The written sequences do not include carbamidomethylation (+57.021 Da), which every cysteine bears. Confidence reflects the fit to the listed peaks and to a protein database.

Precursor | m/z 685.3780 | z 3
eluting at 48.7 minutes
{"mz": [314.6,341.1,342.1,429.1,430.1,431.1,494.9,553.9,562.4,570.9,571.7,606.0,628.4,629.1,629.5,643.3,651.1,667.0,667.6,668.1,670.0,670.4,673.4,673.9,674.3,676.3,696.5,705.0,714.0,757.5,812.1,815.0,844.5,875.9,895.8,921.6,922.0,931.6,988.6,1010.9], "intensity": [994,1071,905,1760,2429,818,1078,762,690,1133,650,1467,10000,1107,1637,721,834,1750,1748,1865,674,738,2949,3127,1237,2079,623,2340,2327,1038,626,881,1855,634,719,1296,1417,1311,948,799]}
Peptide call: LVNVLKVEDISSEPQVER
Confidence: 50%
Not ruled out: LVNVIKVEDISSEPQVER (prob. 50%)
Precursor neutral mass: 2053.112 Da
Peaks accounted for (first sequence):
b10++ 562.4
b11++ 606.0
y5 628.4
b6 667.6
b13-H2O++ 705.0
b13++ 714.0
y6 757.5
y14++ 815.0
y7 844.5
b8 895.8
y16++ 922.0
y8 931.6

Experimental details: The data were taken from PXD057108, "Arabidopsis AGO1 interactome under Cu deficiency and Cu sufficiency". Taxon: Arabidopsis thaliana. Sample conditions: strain: Col-0; material: seedlings; time: 12 days growth; extract: Strep-Tactin affinity purification of TST-AGO1 complexes. The peptides result from digestion with trypsin. The instrument was Orbitrap Fusion, and the fragmentation method was CID. Fragment tolerance: 0.5 m/z.